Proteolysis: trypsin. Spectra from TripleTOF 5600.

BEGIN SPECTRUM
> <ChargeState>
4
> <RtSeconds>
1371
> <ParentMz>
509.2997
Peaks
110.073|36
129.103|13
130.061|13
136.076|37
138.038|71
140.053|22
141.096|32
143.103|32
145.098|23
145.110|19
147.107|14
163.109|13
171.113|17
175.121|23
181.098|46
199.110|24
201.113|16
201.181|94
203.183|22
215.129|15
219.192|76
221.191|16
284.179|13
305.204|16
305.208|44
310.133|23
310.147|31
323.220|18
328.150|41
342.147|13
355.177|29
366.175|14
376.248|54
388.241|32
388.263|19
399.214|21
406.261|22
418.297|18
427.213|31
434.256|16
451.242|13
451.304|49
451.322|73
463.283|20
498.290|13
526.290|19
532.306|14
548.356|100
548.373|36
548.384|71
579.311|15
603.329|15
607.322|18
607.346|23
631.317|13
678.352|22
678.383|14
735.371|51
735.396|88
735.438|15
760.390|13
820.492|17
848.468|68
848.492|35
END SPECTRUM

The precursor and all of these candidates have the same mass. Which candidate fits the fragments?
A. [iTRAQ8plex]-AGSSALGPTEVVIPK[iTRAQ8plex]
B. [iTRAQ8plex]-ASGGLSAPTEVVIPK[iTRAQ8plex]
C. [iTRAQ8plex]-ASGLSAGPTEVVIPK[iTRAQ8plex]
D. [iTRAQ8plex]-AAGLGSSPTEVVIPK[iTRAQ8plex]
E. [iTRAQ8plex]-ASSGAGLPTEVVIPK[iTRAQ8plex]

[iTRAQ8plex]-ASSGAGLPTEVVIPK[iTRAQ8plex], choice E. Matching the b and y ions to the spectrum gives 6 for A, 5 for B, 5 for C, 4 for D and 8 for E.

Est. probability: 0.99
Peak annotations:
735.396 → b6
451.322 → y1
848.468 → b7
376.248 → b1
328.150 → internal PTE
548.373 → y2
607.346 → b4
463.283 → b2
526.290 → internal PTEVV
820.492 → a7
678.383 → b5
532.306 → b3-H2O